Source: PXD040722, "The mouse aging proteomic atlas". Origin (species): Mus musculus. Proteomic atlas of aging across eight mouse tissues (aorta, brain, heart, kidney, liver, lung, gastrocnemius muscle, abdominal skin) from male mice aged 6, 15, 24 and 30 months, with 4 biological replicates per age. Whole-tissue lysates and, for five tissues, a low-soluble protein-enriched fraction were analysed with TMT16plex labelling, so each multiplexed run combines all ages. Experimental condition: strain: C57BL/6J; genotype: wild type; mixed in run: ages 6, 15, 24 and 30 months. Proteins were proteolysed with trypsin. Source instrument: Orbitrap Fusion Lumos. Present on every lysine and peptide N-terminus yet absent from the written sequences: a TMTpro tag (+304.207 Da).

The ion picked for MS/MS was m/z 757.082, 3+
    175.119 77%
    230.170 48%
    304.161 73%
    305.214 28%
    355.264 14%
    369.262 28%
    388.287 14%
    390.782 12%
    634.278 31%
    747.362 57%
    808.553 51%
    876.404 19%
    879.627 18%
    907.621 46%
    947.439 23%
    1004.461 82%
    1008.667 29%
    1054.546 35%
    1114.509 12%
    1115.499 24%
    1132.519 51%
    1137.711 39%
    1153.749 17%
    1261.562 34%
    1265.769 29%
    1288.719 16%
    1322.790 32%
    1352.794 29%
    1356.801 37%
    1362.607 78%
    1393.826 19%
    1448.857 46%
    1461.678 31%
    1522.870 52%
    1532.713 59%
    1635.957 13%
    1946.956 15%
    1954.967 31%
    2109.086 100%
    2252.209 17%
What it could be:
* KAVTEQGAELSNEER - 99%
PTMs: only the fixed ones; Bonds covered: 12 of 14; Cleavage: one end was not made by the enzyme; Order not shown by the fragments: S11-E13
Annotated peaks:
1004.461: y9
1362.607: y12
175.119: y1
304.161: y2
1532.713: y14
747.362: y6
1522.870: b9
808.553: b2
1132.519: y10
907.621: b3
1137.711: b5
1261.562: y11
1322.790: b7
1461.678: y13
634.278: y5
1265.769: b6
1008.667: b4
369.262: b1²⁺
305.214: tag ion
1115.499: y10-NH3
947.439: y8
1393.826: b8
876.404: y7
879.627: a3
1635.957: b10
1114.509: y10-H2O